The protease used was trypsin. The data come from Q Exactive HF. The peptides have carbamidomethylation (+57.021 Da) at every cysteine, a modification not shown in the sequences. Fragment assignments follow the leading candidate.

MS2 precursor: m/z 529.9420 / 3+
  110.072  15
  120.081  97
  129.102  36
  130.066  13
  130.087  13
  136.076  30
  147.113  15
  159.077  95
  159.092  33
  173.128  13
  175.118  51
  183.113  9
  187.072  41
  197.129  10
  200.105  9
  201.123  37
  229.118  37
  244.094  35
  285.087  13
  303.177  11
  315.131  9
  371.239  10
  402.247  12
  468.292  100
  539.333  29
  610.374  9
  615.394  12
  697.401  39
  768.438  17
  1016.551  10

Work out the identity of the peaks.
y_1 +R at 175.118, y_3 +PV at 371.239, y_4 +P at 468.292, y_5 +A at 539.333, y_6 +A at 610.374, y_7 +S at 697.401, y_8 +A at 768.438, y_10 +TF at 1016.551, b_2 +DA at 187.072, b_3 +G at 244.094, b_4 +A at 315.131, a_2 at 159.077, internal-VT-CO at 173.128, internal-VT-H2O at 183.113, internal-PV at 197.129, internal-AGA at 200.105, internal-VT at 201.123, Imm-F at 120.081

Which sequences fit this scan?
1. DAGAASVTFASAAPPVR | 99%